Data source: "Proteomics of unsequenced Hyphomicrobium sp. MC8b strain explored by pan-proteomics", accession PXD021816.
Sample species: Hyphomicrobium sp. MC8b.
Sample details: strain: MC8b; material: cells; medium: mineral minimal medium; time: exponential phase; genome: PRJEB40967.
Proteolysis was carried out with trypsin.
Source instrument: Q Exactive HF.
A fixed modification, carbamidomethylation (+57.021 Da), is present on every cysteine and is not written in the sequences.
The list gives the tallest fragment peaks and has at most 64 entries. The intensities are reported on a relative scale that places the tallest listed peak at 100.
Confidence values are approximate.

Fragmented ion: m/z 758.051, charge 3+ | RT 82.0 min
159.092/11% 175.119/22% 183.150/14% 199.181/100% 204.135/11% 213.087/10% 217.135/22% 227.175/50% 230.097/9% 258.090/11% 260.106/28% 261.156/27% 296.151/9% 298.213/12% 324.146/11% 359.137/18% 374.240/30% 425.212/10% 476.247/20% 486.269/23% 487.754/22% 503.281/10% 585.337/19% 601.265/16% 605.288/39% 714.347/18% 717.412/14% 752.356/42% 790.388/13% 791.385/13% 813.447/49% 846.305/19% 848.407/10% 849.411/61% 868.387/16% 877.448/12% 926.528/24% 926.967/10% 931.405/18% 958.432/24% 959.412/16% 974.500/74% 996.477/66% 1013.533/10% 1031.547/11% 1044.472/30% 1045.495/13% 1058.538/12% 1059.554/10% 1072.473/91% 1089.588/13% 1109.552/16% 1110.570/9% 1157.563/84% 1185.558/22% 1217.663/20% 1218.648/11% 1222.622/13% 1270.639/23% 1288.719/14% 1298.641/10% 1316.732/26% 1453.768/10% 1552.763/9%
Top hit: LIMQYASENIIPCTLELGGK + a sodium ion in place of a proton (+21.982 Da) (site open)
Estimated confidence: 0.90
Competing matches: none
Fragment matches: 199.181 a_2; 204.135 y_2; 227.175 b_2; 261.156 y_3; 359.137 internal PCT; 374.240 y_4; 486.269 b_4; 487.754 y_9^2; 503.281 y_5; 601.265 internal PCTLE; 714.347 internal PCTLEL; 717.412 y_7; 790.388 b_7-17; 877.448 y_8; 958.432 b_8; 974.500 y_9; 1072.473 b_9; 1157.563 a_10; 1185.558 b_10; 1270.639 a_11; 1298.641 b_11; 1552.763 y_14